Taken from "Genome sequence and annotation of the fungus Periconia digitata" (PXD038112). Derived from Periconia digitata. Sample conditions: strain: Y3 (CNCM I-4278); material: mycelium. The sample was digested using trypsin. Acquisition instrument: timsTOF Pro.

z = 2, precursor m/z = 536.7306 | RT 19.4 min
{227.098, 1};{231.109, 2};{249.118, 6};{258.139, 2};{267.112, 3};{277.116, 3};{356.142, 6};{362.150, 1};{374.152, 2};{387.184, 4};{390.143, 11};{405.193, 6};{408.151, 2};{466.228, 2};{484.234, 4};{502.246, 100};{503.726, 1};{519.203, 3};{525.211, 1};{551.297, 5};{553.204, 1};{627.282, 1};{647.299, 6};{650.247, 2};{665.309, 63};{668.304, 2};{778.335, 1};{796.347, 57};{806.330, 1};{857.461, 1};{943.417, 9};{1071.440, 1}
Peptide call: EFMYPEEK (0.99)
Mods: none; Chemical formula: C49H69N9O16S; Monoisotopic mass: 1071.4583 Da; From protein: Cytochrome c oxidase subunit 6, mitochondrial (PDIGIT_LOCUS3078, A0A9W4U654); Residues: 141-148; Protein's organism: Periconia digitata
Explained peaks: {"a2": 249.12, "y2-H2O": 258.14, "b2": 277.12, "internal PEE": 356.14, "y3-H2O": 387.18, "b3-H2O": 390.14, "y3": 405.19, "b3": 408.15, "y4-H2O": 484.23, "y4": 502.25, "internal YPEE": 519.20, "b4-H2O": 553.20, "y5-H2O": 647.30, "y5": 665.31, "y6-H2O": 778.34, "y6": 796.35, "y7": 943.42}